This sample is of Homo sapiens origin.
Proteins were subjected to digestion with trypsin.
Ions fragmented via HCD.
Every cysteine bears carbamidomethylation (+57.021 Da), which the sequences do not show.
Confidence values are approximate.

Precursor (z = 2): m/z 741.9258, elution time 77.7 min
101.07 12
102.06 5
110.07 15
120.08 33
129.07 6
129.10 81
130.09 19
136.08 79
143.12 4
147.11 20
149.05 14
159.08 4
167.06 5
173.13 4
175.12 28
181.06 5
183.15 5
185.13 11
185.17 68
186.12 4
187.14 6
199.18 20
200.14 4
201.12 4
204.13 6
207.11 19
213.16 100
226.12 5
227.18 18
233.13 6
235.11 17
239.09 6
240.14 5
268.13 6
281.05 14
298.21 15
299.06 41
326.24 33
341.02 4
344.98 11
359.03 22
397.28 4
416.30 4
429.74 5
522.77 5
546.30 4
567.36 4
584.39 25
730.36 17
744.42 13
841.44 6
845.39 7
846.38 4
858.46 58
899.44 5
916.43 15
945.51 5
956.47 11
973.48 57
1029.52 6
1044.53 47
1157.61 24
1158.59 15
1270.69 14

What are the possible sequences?
LVILAN(deam)NCPALRK
Conf.: very high

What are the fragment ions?
129.10  y1-H2O
130.09  y1-NH3
147.11  y1
185.13  int(LA)
185.17  a2
199.18  int(IL-CO)
213.16  b2
227.18  int(IL)
298.21  int(ILA)
326.24  b3
397.28  int(VILA)
416.30  y3
429.74  y7 2+
522.77  y9 2+
567.36  y5-NH3
584.39  y5
744.42  y6
841.44  y7-NH3
858.46  y7
956.47  y8-NH3
973.48  y8
1044.53  y9
1157.61  y10
1270.69  y11

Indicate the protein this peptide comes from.
Large ribosomal subunit protein eL30 (RPL30, P62888), residues 45 to 57.

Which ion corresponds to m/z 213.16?
The peak at m/z 213.16 belongs to b2, i.e. the first 2 residues (LV), charge 1+.